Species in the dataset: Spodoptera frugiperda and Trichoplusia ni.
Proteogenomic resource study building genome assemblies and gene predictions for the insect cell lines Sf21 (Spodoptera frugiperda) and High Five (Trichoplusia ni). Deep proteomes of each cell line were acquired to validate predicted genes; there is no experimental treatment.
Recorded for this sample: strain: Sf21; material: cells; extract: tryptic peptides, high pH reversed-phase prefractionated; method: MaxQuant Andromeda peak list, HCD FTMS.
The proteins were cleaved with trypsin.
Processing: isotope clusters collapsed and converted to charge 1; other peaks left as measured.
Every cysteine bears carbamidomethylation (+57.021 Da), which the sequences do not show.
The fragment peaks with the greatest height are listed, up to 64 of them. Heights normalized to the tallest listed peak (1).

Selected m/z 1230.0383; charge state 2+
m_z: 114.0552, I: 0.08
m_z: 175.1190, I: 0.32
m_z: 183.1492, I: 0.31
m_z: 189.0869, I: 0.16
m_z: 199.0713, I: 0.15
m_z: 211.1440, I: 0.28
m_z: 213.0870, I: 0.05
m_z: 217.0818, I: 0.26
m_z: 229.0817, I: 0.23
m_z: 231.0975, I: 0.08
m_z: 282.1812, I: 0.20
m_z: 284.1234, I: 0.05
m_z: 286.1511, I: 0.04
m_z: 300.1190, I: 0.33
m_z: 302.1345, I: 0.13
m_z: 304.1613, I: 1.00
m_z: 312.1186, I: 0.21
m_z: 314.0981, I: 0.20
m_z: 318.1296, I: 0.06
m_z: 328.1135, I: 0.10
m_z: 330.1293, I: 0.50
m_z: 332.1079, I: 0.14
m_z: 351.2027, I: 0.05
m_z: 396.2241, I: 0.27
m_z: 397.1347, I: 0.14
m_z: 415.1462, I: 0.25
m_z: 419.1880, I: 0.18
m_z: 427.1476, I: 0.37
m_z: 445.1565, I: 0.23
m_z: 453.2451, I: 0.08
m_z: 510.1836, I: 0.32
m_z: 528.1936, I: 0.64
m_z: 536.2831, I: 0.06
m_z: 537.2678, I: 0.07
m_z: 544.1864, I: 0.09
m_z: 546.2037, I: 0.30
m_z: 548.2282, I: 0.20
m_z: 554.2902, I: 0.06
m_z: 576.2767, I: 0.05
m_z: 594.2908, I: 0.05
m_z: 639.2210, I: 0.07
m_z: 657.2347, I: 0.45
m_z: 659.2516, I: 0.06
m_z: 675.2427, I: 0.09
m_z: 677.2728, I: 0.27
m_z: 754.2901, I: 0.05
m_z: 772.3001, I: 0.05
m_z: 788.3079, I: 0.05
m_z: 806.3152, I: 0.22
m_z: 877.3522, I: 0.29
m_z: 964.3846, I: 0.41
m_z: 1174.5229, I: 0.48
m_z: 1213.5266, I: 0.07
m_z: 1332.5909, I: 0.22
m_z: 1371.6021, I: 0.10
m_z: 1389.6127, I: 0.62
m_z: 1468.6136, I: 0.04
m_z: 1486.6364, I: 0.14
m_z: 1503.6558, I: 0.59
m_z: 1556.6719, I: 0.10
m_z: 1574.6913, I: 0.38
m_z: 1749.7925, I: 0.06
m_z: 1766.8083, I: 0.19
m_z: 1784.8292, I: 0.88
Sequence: (+42.01)-ADTDTEPLANGTGPLSAEEEDER - 99%
Theoretical neutral mass: 2458.0620 Da
Bonds covered: 20 of 22
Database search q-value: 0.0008
Protein match: Uncharacterized protein LOC118278690 isoform X1 (LOC118278690, A0A9R0E6L3)
Protein's organism: Spodoptera frugiperda
Measured neutral mass: 2458.062 Da
Interpreted peaks: 114.0552 b1, 175.1190 y1, 183.1492 internal PL-CO, 189.0869 internal DT-CO, 199.0713 internal DT-H2O, 211.1440 internal PL, 213.0870 internal TE-H2O, 217.0818 internal DT, 229.0817 b2, 231.0975 internal TE, 282.1812 internal PLA, 286.1511 y2-H2O, 300.1190 internal TDT-H2O, 302.1345 a3, 304.1613 y2, 312.1186 b3-H2O, 314.0981 internal DTD-H2O, 318.1296 internal TDT, 330.1293 b3, 332.1079 internal DTD, 396.2241 internal PLAN, 419.1880 y3, 427.1476 b4-H2O, 445.1565 b4, 453.2451 internal PLANG, 528.1936 b5-H2O, 546.2037 b5, 548.2282 y4, 554.2902 internal PLANGT, 657.2347 b6-H2O, 675.2427 b6, 677.2728 y5, 754.2901 b7-H2O, 772.3001 b7, 788.3079 y6-H2O, 806.3152 y6, 877.3522 y7, 964.3846 y8, 1174.5229 y10, 1213.5266 y11-H2O, 1332.5909 y12, 1371.6021 y13-H2O, 1389.6127 y13, 1486.6364 y14-NH3, 1503.6558 y14, 1556.6719 y15-H2O, 1574.6913 y15, 1766.8083 y17-H2O, 1784.8292 y17